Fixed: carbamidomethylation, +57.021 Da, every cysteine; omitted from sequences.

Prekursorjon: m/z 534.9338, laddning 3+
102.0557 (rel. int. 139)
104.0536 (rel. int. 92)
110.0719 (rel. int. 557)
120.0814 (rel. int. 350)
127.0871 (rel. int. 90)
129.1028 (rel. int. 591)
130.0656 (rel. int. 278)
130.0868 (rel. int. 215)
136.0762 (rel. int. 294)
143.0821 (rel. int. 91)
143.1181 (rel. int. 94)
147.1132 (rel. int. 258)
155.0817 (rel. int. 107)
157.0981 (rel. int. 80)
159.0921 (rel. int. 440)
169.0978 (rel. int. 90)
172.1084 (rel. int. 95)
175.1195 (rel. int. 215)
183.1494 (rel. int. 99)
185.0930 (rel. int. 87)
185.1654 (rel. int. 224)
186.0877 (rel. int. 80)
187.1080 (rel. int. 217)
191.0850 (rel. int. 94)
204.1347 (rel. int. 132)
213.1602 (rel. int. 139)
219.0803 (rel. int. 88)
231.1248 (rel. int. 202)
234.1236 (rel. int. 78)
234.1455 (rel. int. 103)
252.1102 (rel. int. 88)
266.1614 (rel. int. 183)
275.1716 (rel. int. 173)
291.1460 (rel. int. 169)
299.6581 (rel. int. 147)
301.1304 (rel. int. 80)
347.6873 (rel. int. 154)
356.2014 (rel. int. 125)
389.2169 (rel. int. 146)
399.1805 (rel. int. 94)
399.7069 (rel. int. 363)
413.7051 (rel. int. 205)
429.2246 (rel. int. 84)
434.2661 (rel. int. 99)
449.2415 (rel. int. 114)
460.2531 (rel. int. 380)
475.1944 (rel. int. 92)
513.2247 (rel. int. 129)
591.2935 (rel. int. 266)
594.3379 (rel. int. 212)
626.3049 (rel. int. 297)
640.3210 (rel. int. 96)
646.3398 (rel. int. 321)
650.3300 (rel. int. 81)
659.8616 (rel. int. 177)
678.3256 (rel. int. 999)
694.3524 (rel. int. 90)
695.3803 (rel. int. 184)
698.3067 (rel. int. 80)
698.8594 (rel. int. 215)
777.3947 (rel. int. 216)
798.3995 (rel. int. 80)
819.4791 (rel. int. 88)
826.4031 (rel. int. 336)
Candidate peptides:
  KHYGPGWVSMANAGK, near certain
Calculated mass: 1601.7773 Da | Mass error: +1.4 ppm | Backbone bonds with an ion: 11 of 14 | Protein: Peptidyl-prolyl cis-trans isomerase B (PPIB, P23284) | Position in protein: 131-145 | Protein's organism: Homo sapiens | Termini: one end was not made by the enzyme | Residues whose order the peaks leave open: K1-H2, G4-G6
Peak identities:
y1 147.1132
y2 204.1347
y3 275.1716
y4 389.2169
y5 460.2531
y6 591.2935
y7 678.3256
y8 777.3947
b2 266.1614
b3 429.2246
b6 640.3210
b7 826.4031
b7++ 413.7051
y1-H2O 129.1028
y1-NH3 130.0868
y2-NH3 187.1080
internal-GP-CO 127.0871
internal-GP 155.0817
internal-AN 186.0877
internal-SM-CO 191.0850
internal-SM 219.0803
internal-HY 301.1304
imm M 104.0536
imm H 110.0719
imm Y 136.0762
imm W 159.0921

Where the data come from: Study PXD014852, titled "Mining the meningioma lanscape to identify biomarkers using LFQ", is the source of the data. Sample organism: Homo sapiens. Snap-frozen tissue washed in PBS, lysed in 8 M urea with sonication, trypsin digested, C18 cleanup; 1 µg peptides on nano-LC Q Exactive, 240 min gradient, label-free DDA. Proteins were subjected to digestion with trypsin. Acquired on Q Exactive with HCD.